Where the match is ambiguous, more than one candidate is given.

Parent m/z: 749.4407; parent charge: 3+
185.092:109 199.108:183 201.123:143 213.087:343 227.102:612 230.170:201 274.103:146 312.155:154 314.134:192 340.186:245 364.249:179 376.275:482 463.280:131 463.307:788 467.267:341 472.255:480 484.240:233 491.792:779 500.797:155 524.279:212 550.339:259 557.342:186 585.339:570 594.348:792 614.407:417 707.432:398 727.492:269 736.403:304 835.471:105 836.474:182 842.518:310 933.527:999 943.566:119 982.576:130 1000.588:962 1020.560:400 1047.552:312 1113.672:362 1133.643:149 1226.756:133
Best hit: [TMT6plex]-ALSLLDTGILSPEIMSK[TMT6plex] 0.99
Modifications: a TMT 6/10/11-plex tag on the N-terminus and a TMT 6/10/11-plex tag on K17
Elemental formula: C95[13C]8H178N20[15N]2O30S
Calculated mass: 2245.3009 Da
Matched intensity: 67%
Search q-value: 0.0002
Protein match: Beta-phosphoglucomutase (DQK91_13155, A0A6P1ZF19)
Location: 782-798
Neutral mass: 2245.300 Da
Assigned peaks:
  933.53 y6+
  1000.59 b8+
  594.35 y3+
  463.31 y2+
  227.10 int PE
  376.28 y1+
  614.41 b4+
  1020.56 y7+
  707.43 y4+
  1113.67 b9+
  467.27 y6++
  842.52 b6+
  727.49 b5+
  340.19 int PEI
  230.17 cleaved tag
  314.13 int SPE
  199.11 int PE-CO
  836.47 y5+
  1133.64 y8+
  274.10 int DTG
  201.12 int LS
  1226.76 b10+
  982.58 b8-H2O+
  943.57 b7+
  185.09 int SP

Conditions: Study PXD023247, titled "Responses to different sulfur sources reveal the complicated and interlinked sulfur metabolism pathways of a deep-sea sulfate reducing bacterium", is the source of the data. Source organism: Oceanidesulfovibrio marinus. Recorded for this sample: run type: fraction series; strain: CS1; material: cells. Enzyme used for proteolysis: trypsin. MS/MS on Q Exactive Plus, fragmentation by HCD.